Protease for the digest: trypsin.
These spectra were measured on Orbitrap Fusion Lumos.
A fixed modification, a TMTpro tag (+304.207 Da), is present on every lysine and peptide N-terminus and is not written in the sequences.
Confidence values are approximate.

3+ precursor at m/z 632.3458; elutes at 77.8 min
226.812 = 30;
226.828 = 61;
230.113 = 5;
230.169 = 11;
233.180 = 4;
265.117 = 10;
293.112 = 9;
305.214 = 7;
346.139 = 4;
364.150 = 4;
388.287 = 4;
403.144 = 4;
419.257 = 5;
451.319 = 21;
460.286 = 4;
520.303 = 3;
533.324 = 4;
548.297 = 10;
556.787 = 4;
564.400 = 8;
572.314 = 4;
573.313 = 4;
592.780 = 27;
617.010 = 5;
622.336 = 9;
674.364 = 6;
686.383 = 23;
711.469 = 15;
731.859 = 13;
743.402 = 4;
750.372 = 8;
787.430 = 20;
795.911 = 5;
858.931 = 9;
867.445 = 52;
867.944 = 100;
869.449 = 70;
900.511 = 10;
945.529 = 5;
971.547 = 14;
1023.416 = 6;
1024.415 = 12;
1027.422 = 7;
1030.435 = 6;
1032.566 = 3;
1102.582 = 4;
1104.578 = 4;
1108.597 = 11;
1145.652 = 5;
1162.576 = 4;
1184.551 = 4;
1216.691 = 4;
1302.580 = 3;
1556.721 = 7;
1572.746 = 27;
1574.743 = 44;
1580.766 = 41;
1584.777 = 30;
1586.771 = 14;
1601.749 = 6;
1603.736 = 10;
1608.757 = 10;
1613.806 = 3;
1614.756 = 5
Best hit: NEMALSPDFIK and a sodium ion in place of a proton (+21.982 Da), position not fixed by the fragments, probability 40%; something unlisted, probability 60%
Fragment annotation:
226.812 = 30 = ?;
226.828 = 61 = ?;
230.113 = 5 = ?;
230.169 = 11 = ?;
233.180 = 4 = ?;
265.117 = 10 = ?;
293.112 = 9 = ?;
305.214 = 7 = whole tag;
346.139 = 4 = ?;
364.150 = 4 = ?;
388.287 = 4 = ?;
403.144 = 4 = ?;
419.257 = 5 = b(1);
451.319 = 21 = y(1);
460.286 = 4 = ?;
520.303 = 3 = a(2);
533.324 = 4 = ?;
548.297 = 10 = b(2);
556.787 = 4 = ?;
564.400 = 8 = y(2);
572.314 = 4 = ?;
573.313 = 4 = ?;
592.780 = 27 = ?;
617.010 = 5 = ?;
622.336 = 9 = ?;
674.364 = 6 = y(9)++;
686.383 = 23 = ?;
711.469 = 15 = y(3);
731.859 = 13 = ?;
743.402 = 4 = ?;
750.372 = 8 = b(4);
787.430 = 20 = ?;
795.911 = 5 = ?;
858.931 = 9 = ?;
867.445 = 52 = ?;
867.944 = 100 = ?;
869.449 = 70 = ?;
900.511 = 10 = ?;
945.529 = 5 = y(5);
971.547 = 14 = ?;
1023.416 = 6 = ?;
1024.415 = 12 = ?;
1027.422 = 7 = ?;
1030.435 = 6 = ?;
1032.566 = 3 = y(6);
1102.582 = 4 = ?;
1104.578 = 4 = ?;
1108.597 = 11 = ?;
1145.652 = 5 = y(7);
1162.576 = 4 = ?;
1184.551 = 4 = b(8);
1216.691 = 4 = y(8);
1302.580 = 3 = ?;
1556.721 = 7 = ?;
1572.746 = 27 = ?;
1574.743 = 44 = ?;
1580.766 = 41 = ?;
1584.777 = 30 = ?;
1586.771 = 14 = ?;
1601.749 = 6 = ?;
1603.736 = 10 = ?;
1608.757 = 10 = ?;
1613.806 = 3 = ?;
1614.756 = 5 = ?